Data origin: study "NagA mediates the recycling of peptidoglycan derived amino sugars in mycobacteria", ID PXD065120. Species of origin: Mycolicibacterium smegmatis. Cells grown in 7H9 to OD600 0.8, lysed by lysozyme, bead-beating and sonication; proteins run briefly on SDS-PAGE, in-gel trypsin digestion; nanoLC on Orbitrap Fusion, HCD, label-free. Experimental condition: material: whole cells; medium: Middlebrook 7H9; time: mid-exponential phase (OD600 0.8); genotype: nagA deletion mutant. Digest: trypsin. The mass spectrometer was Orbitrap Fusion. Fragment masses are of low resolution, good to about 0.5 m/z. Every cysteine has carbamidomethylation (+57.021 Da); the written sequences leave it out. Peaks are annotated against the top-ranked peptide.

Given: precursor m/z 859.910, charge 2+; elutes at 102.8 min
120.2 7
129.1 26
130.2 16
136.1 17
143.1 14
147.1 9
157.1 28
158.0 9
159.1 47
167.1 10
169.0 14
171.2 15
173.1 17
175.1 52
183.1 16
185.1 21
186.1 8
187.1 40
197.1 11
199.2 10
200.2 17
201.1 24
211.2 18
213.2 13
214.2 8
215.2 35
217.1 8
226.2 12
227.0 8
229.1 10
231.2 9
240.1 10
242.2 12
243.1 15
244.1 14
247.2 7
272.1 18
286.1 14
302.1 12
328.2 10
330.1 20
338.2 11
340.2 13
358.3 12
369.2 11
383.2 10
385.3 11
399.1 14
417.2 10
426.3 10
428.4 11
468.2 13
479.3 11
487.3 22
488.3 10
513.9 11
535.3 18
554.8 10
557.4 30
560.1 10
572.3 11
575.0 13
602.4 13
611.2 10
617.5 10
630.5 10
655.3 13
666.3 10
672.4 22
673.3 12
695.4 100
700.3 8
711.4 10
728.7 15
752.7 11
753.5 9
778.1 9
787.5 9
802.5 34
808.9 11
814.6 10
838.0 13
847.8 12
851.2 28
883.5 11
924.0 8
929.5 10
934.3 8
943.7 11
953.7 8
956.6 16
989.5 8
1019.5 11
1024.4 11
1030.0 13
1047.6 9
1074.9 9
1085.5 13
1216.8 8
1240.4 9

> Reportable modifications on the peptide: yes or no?
Nope.

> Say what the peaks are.
175.1 y1 +R
557.4 y4 +LLR
672.4 y5 +D
787.5 y6 +D
487.3 y7²⁺ +W
602.4 y9²⁺ +TE
695.4 y10²⁺ +W
802.5 y12²⁺ +VD
215.2 b2 +DV
330.1 b3 +D
157.1 y1-H2O
426.3 y3-H2O
655.3 y5-NH3
1085.5 y8-NH3
197.1 b2-H2O
187.1 a2
302.1 a3
159.1 immonium W
673.3 y5+i

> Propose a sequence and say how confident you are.
DVDWTEWDDLLRR
Conf.: firm, 99%
Other candidates: -

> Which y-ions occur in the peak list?
y1, y4, y5, y6, y7, y9, y10 and y12.

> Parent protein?
CTP synthase (pyrG, A0QYQ7), residues 285 to 297.

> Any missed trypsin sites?
1 found, after R12.

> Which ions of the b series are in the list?
b2 and b3.